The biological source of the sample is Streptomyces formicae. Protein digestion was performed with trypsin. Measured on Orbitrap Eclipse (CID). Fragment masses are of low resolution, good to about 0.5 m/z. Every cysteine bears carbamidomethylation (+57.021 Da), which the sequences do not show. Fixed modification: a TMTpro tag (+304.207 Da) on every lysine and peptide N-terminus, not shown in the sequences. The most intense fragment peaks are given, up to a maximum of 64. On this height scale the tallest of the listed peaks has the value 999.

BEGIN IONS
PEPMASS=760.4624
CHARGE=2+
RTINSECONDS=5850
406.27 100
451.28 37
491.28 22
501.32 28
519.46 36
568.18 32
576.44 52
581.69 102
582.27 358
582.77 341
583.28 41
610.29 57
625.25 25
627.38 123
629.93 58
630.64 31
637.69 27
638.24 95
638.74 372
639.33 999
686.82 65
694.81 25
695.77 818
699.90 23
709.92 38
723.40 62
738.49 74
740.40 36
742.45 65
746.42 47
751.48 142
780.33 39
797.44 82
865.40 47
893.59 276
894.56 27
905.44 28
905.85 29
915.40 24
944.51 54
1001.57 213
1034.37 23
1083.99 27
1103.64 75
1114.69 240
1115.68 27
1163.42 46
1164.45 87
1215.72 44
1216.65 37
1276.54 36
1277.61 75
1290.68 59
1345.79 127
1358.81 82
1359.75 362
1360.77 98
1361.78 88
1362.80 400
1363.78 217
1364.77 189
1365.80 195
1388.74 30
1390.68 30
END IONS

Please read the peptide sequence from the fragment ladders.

Precursor (2+) at m/z 760.4624: neutral mass 1518.910 Da.

Start at 19.018 (water plus a proton) and follow the y series from the C-terminus:
y? 627.38: +608.36 = a gap (residues unknown)
y? 740.40: +113.02 = L/I
y? 797.44: +57.04 = G
y? 944.51: +147.07 = F
y? 1001.57: +57.06 = G
y? 1114.69: +113.12 = L/I
The whole peptide (MH+) lies 405.23 above the last y ion, matching T with the terminal +304.21

b series, N-terminal end first, starting from the mass of a proton (1.007):
b1 406.27: +405.26 = T with the terminal +304.21
b2 519.46: +113.19 = L/I
b3 576.44: +56.98 = G
b? 893.59: +317.15 = possibly M + W (order not shown)
b? 1103.64: +210.05 = possibly L/I + P (order not shown)
b? 1345.79: +242.15 = possibly E + L/I, or N + Q (order not shown)
Step from the final b ion to the whole peptide (MH+ - H2O): 156.12 = R

From these steps alone: TLGFGL<gap 210.05><gap 242.15>R. L = Leu or Ile.

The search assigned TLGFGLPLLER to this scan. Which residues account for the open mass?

The gap of 210.05 is PL, calculated 210.137.
The gap of 242.15 is LE, calculated 242.127.
Peptide mass: 1518.909 Da (calculated).

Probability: 99%
Matched peaks: [(627.38, "y5"), (740.40, "y6 +L"), (797.44, "y7 +G"), (944.51, "y8 +F"), (1001.57, "y9 +G"), (1114.69, "y10 +L"), (406.27, "b1 +T"), (519.46, "b2 +L"), (576.44, "b3 +G"), (893.59, "b6 +FGL"), (1103.64, "b8 +PL"), (1345.79, "b10 +LE"), (610.29, "y5-NH3"), (491.28, "a2"), (751.48, "parent-H2O++"), (894.56, "b6 M+1"), (1115.68, "y10 M+1")]